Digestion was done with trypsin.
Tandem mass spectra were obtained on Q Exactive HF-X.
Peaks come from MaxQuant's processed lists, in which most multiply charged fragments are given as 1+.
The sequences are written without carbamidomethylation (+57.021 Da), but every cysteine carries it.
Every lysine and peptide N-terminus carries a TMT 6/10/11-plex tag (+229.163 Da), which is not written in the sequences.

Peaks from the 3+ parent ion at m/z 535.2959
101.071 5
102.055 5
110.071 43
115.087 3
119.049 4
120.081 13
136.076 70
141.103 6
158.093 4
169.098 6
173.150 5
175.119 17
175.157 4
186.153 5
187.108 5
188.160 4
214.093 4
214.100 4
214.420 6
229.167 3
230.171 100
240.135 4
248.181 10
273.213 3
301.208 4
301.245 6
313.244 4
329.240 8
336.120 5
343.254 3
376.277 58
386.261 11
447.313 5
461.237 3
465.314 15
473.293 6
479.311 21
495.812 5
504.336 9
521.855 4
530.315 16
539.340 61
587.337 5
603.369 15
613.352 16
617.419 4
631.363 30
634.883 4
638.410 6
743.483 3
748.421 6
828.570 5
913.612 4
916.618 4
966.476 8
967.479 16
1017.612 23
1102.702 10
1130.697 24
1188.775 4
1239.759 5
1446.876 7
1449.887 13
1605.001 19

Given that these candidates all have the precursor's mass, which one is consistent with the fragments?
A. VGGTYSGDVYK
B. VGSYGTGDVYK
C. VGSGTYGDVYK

(C)
Matching b and y ions: 6 for A, 7 for B and 9 for C.

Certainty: 99%
Annotation:
intact tag: 230.171
immonium Y: 136.076
y2: 539.340
y1: 376.277
b5: 631.363
b5-H2O: 613.352
b4: 530.315
a5: 603.369
b2: 386.261
b1: 329.240
b8: 966.476
b3: 473.293
y3: 638.410
a1: 301.245
int YGD: 336.120